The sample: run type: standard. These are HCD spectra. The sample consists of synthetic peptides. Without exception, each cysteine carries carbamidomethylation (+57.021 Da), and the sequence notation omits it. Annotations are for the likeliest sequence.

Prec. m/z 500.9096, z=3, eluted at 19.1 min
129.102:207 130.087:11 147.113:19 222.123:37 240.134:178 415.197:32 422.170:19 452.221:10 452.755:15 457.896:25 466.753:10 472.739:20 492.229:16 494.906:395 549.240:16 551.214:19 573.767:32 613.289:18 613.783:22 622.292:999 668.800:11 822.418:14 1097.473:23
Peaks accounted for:
  147.113 y1+
  422.170 y3+
  551.214 y4+
  492.229 y7++
  573.767 y8++
  622.292 y9++
  415.197 y9+++
  457.896 y10+++
  129.102 y1-H2O+
  130.087 y1-NH3+
  613.289 y9-H2O++
  613.783 y9-NH3++
  240.134 b2-H2O+
  466.753 b7-H2O++
  668.800 b10-H2O++
  494.906 p-H2O+++
  822.418 internal PYRYIE
Best candidate: EKPYRYIECDK (99%)
Monoisotopic mass: 1499.7079 Da | Mass error: -0.6 ppm | Intensity explained: 94% | Cleavages seen: 7 of 10 | Measured neutral mass: 1499.707 Da | Order not fixed by the main ion series: R5-I7, C9-D10